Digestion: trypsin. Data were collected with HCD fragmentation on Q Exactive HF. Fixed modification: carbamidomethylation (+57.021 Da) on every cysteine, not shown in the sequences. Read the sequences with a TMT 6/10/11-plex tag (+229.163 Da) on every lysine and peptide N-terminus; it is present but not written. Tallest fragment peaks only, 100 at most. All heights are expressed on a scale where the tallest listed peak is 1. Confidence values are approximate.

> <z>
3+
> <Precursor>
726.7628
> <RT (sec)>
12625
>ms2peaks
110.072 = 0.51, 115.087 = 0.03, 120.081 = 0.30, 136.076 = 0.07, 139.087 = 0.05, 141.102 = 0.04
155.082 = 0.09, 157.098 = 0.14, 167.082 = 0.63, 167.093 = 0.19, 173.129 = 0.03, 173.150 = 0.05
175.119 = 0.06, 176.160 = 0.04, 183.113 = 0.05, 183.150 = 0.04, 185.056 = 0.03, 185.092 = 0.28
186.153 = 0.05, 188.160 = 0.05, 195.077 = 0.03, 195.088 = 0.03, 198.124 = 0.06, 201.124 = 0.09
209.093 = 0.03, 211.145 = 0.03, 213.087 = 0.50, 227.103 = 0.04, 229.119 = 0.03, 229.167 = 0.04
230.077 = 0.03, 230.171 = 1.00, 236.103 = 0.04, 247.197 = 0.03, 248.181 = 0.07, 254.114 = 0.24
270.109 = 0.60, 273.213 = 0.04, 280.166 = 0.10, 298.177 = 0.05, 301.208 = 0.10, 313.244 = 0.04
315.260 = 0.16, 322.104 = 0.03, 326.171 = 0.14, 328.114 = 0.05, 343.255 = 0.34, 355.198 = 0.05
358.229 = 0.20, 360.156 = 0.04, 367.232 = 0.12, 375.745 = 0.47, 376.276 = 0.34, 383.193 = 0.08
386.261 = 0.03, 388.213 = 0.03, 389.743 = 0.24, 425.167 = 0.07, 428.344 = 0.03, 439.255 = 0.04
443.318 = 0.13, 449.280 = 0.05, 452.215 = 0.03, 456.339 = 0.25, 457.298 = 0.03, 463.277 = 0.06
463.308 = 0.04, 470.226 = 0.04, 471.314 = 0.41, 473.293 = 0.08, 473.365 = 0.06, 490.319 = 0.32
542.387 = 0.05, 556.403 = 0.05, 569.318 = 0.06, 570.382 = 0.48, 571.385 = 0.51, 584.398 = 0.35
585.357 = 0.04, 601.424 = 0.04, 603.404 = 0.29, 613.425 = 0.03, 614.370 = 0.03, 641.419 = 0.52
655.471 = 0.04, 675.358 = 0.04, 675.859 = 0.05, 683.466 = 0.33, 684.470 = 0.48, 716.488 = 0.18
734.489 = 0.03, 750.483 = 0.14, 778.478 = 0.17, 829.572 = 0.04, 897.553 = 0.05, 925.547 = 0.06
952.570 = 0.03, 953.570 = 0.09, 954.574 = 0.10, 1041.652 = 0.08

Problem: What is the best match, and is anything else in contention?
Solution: LLQGHFPDPDILLNK
P(correct): 99%
Other possibilities: none

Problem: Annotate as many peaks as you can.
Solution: 110.072 is imm(H), 120.081 is imm(F), 230.171 is intact tag, 315.260 is a1, 326.171 is int(PDI), 328.114 is int(DPD), 343.255 is b1, 360.156 is int(FPD), 376.276 is y1, 389.743 is b5^2, 425.167 is int(PDPD), 428.344 is a2, 439.255 is int(PDIL), 456.339 is b2, 463.277 is b6^2, 473.293 is y2-17, 490.319 is y2, 556.403 is a3, 569.318 is b8^2, 584.398 is b3, 603.404 is y3, 613.425 is a4, 641.419 is b4, 675.358 is b10^2, 675.859 is b10^2 isotope, 716.488 is y4, 750.483 is a5, 778.478 is b5, 829.572 is y5, 897.553 is a6, 925.547 is b6, 1041.652 is y7

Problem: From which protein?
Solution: phosphoribosylaminoimidazolesuccinocarboxamide synthase (EMIHUDRAFT_423817, R1EYS6), residues 296 to 310; it is shared, with other genes numbering 1.

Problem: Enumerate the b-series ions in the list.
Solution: b1, b2, b3, b4, b5, b6, b8 and b10.